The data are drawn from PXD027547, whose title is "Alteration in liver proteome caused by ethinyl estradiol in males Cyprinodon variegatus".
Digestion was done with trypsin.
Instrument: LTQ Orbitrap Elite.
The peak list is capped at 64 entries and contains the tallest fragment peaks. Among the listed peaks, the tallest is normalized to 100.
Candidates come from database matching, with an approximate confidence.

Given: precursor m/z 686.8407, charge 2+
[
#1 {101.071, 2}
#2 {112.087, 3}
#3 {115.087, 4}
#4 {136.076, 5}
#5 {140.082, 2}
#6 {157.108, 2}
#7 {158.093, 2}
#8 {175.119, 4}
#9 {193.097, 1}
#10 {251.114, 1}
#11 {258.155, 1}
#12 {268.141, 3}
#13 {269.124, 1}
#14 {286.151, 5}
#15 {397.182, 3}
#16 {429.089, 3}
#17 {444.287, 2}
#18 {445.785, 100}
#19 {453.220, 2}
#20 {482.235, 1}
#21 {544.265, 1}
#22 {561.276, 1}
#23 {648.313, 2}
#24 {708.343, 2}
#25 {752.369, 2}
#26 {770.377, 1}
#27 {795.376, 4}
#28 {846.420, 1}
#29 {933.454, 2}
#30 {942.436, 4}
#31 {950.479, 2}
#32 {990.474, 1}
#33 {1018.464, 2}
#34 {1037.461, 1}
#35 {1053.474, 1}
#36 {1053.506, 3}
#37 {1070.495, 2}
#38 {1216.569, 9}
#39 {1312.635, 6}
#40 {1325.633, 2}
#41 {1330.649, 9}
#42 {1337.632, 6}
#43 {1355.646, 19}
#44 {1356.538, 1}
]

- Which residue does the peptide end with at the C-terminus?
  Arginine, i.e. R.

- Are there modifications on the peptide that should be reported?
  Yes, this peptide carries acetylation on the N-terminus.

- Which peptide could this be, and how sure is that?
  [Acetyl]-SRQFSSRSGYR
Estimated confidence: 0.99

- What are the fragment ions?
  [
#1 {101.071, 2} immonium Q
#2 {112.087, 3} immonium R-NH3
#3 {115.087, 4} unknown
#4 {136.076, 5} immonium Y
#5 {140.082, 2} unknown
#6 {157.108, 2} y1-H2O
#7 {158.093, 2} y1-NH3
#8 {175.119, 4} y1
#9 {193.097, 1} unknown
#10 {251.114, 1} unknown
#11 {258.155, 1} a2
#12 {268.141, 3} b2-H2O
#13 {269.124, 1} b2-NH3
#14 {286.151, 5} b2
#15 {397.182, 3} b3-NH3
#16 {429.089, 3} unknown
#17 {444.287, 2} unknown
#18 {445.785, 100} unknown
#19 {453.220, 2} unknown
#20 {482.235, 1} y4
#21 {544.265, 1} y9²⁺
#22 {561.276, 1} b4
#23 {648.313, 2} b5
#24 {708.343, 2} y6-NH3
#25 {752.369, 2} unknown
#26 {770.377, 1} unknown
#27 {795.376, 4} y7-NH3
#28 {846.420, 1} unknown
#29 {933.454, 2} unknown
#30 {942.436, 4} y8-NH3
#31 {950.479, 2} unknown
#32 {990.474, 1} unknown
#33 {1018.464, 2} b9-NH3
#34 {1037.461, 1} unknown
#35 {1053.474, 1} unknown
#36 {1053.506, 3} unknown
#37 {1070.495, 2} y9-NH3
#38 {1216.569, 9} unknown
#39 {1312.635, 6} unknown
#40 {1325.633, 2} unknown
#41 {1330.649, 9} unknown
#42 {1337.632, 6} unknown
#43 {1355.646, 19} unknown
#44 {1356.538, 1} unknown
]

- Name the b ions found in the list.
  b2, b4 and b5.